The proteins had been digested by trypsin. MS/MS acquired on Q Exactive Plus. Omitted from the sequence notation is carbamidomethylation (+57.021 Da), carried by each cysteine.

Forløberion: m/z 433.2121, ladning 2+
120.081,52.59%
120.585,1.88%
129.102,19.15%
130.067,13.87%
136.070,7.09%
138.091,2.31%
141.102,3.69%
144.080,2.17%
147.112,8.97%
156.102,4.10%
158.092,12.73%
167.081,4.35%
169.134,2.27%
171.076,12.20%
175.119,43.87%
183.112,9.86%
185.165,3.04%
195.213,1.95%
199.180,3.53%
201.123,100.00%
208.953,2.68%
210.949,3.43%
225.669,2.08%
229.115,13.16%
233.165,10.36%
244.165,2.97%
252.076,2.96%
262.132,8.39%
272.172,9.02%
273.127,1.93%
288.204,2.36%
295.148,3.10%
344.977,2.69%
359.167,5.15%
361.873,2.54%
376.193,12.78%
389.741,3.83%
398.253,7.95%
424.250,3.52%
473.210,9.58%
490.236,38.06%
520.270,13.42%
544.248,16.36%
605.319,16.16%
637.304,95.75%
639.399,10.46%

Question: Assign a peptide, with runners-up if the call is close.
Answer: DLFNNSR
Probability: 0.85

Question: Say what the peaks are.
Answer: 120.081 = imm. F, 158.092 = y1-NH3, 175.119 = y1, 201.123 = a2, 229.115 = b2, 359.167 = y3-NH3, 376.193 = b3, 473.210 = b4-NH3, 490.236 = b4, 637.304 = y5

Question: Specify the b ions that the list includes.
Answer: b2, b3 and b4.